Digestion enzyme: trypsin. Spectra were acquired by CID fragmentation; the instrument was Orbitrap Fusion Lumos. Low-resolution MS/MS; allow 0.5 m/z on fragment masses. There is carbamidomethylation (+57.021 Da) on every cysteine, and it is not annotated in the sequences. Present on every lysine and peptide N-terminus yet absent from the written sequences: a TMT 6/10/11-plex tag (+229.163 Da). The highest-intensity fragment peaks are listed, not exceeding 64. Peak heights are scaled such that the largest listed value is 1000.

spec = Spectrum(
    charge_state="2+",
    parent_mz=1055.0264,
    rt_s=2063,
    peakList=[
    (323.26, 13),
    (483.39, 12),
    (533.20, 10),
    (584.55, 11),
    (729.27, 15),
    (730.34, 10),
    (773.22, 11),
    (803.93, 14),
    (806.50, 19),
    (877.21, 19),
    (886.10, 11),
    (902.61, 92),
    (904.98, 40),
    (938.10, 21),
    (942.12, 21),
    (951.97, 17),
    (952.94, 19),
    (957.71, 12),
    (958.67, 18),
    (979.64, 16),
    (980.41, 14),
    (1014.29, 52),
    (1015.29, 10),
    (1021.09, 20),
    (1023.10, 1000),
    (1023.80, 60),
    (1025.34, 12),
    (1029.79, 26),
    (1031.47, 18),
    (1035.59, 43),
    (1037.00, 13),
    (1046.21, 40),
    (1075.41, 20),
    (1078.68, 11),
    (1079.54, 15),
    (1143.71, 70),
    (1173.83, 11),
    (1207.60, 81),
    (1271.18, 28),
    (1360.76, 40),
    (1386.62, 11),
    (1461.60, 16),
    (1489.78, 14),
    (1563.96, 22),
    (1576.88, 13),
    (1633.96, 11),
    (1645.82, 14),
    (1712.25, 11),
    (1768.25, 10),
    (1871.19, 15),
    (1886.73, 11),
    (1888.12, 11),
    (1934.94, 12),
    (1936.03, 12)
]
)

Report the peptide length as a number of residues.
The peptide is 19 residues long.

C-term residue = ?
R (arginine).

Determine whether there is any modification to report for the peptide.
Yes, it bears oxidation on M3.

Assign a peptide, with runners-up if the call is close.
GIM(+15.99)TTGSGQEPGQSGTSLR
Match probability: 0.99

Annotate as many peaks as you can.
y9 902.61
y14 1360.76
b10 1207.60
precursor-H2O++ 1046.21

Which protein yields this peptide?
Protein mono-ADP-ribosyltransferase PARP10 (PARP10, Q53GL7), residues 318 to 336.

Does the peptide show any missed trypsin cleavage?
Zero missed sites.

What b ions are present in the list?
b10.